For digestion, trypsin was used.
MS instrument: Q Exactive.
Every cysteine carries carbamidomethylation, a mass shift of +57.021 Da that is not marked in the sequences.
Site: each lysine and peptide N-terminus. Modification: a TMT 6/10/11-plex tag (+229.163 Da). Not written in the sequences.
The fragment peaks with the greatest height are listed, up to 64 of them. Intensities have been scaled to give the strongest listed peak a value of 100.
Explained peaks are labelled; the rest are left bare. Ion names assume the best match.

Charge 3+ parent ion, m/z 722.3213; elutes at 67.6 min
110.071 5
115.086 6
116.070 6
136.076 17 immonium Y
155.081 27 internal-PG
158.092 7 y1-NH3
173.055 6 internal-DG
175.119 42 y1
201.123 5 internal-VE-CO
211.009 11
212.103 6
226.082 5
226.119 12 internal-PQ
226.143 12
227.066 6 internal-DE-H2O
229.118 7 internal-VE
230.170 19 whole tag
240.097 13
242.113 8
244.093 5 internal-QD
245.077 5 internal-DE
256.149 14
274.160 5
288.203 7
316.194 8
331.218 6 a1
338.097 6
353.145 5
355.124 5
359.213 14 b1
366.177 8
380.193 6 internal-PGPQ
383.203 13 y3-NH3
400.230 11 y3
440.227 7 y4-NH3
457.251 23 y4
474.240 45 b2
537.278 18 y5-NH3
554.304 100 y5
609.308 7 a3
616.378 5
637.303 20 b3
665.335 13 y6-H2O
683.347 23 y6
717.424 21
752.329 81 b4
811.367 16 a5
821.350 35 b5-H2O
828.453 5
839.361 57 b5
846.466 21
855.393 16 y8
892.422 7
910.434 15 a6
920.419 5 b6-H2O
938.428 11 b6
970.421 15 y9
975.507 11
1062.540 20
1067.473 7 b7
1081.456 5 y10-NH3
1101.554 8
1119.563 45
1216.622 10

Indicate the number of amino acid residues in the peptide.
Residues: 17.

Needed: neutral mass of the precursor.
It comes to 2163.942 Da, via (m/z − 1.00728) × 3.

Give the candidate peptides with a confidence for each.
{"EDYDSVEQDGDEPGPQR": "99%"}

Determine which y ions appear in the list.
y1, y3, y4, y5, y6, y8 and y9.

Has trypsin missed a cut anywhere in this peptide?
The peptide contains none.